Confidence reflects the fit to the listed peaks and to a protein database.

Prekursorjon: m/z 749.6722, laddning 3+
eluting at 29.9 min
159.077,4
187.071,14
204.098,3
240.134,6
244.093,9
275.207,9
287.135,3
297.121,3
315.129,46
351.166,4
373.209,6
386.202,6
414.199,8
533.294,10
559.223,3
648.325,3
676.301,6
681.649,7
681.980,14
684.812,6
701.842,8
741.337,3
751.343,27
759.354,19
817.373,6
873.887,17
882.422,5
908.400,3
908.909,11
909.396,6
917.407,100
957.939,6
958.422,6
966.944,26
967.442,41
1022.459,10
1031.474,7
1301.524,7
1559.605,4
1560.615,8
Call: ADQVSNDDRPEGSVEDEEKK, good, 90%
Mods: none; Elemental formula: C89H143N27O41; Error: +0.6 ppm; Explained intensity: 72%; From protein: Apoptotic chromatin condensation inducer in the nucleus (ACIN1, Q9UKV3); Taxon: Homo sapiens; Residues whose order the peaks leave open: A1-D2, N6-D7, R9-E15
Ion assignments:
275.207 → y2
533.294 → y4
648.325 → y5
701.842 → y12²⁺
759.354 → y13²⁺
873.887 → y15²⁺
917.407 → y16²⁺
966.944 → y17²⁺
187.071 → b2
315.129 → b3
414.199 → b4
908.400 → y16-H2O²⁺
957.939 → y17-H2O²⁺
958.422 → y17-NH3²⁺
1022.459 → y18-NH3²⁺
297.121 → b3-H2O
159.077 → a2
287.135 → a3
386.202 → a4
244.093 → internal-DQ
967.442 → y17²⁺ 13C

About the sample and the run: The material is from Homo sapiens. Conditions of this sample: material: peripheral blood mononuclear cell nuclear extract; treatment: none (nuclear proteome); extract: nuclear extract, FASP digest; method: label-free, SAX fractionation; fraction: SAX pH 8. The fragmentation method was HCD.